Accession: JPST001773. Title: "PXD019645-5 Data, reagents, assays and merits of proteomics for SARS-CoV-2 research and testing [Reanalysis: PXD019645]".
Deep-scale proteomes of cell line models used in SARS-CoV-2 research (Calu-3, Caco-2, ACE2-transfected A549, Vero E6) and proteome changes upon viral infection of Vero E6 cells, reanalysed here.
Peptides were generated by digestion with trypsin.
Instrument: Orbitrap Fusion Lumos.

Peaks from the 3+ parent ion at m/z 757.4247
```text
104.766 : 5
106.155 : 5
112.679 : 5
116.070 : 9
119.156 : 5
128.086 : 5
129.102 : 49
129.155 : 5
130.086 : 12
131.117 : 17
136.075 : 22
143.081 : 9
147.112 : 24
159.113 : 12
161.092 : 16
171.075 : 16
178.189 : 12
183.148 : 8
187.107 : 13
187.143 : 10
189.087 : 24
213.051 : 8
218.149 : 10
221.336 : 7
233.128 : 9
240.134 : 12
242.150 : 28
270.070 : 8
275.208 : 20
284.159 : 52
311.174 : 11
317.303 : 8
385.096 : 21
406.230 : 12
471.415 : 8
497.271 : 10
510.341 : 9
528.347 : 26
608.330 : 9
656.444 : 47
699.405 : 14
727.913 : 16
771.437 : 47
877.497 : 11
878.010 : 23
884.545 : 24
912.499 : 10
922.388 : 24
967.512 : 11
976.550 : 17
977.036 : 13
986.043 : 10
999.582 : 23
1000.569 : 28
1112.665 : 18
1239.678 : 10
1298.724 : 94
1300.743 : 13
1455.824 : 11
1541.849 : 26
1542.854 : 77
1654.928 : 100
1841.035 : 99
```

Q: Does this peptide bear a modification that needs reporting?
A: Modifications to report: none.

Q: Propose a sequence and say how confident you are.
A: STLQSVISGVGELDLDKGPVKK
Est. probability: 99%

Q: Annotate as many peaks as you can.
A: 129.10: y1-H2O+, 130.09: y1-NH3+, 147.11: y1+, 159.11: internal-SV-CO, 161.09: a2+, 171.08: b2-H2O+, 187.11: internal-SV, 189.09: b2+, 242.15: internal-LQ, 275.21: y2+, 284.16: b3-H2O+, 528.35: y5+, 656.44: y6+, 699.41: y13++, 727.91: y14++, 771.44: y15++, 877.50: y17++, 884.55: y8+, 912.50: y18-NH3++, 976.55: y19-NH3++, 999.58: y9+, 1112.67: y10+, 1298.72: y12+, 1541.85: y15+, 1654.93: y16+, 1841.04: y18+